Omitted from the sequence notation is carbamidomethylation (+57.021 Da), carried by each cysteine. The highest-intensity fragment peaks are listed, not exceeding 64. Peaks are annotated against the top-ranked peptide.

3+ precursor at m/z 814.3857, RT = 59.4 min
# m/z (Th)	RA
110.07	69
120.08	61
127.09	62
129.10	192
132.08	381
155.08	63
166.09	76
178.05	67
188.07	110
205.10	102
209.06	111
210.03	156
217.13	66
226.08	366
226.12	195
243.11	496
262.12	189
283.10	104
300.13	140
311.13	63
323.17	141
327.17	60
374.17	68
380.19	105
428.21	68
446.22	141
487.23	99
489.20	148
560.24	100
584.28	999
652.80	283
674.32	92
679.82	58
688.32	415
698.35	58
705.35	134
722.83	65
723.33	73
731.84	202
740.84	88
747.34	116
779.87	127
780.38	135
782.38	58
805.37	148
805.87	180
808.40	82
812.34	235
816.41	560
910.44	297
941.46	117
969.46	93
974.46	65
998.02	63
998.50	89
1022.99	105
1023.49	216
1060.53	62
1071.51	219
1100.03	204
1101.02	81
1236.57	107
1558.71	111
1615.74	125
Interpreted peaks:
205.10 y1 +W
262.12 y2 +G
487.23 y4 +PQ
584.28 y5 +P
747.34 y6 +Y
910.44 y17²⁺
974.46 y19²⁺ +GA
1022.99 y20²⁺ +P
1071.51 y21²⁺ +P
1100.03 y22²⁺ +G
243.11 b2 +NQ
300.13 b3 +G
226.08 b2-NH3
283.10 b3-NH3
969.46 b20-NH3²⁺
127.09 internal GP-CO
155.08 internal GP
226.12 internal PQ
323.17 internal PPQ
380.19 internal QGPP
110.07 imm(H)
1023.49 y20²⁺ 13C
Candidate peptides:
* NQGPPGAPPHAGGPPPHQYPPQGW - probable, 90%
Modifications: none
Chemical formula: C112H153N33O30
Theoretical neutral mass: 2440.1461 Da
Matched intensity: 44%
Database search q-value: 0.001
From protein: Far upstream element-binding protein 2 (KHSRP, Q92945)
Location: 524-547
Measured neutral mass: 2440.135 Da

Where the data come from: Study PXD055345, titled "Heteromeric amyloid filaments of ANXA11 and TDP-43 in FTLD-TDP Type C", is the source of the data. Biological source: Homo sapiens. Conditions of this sample: material: prefrontal cortex, sarkosyl-insoluble filament extract; clinical group: FTLD-TDP type C; extract: sarkosyl-insoluble, chymotrypsin digest; fraction: 4. Protease for the digest: chymotrypsin. Fragmentation was carried out by HCD, with Q Exactive Plus as the instrument.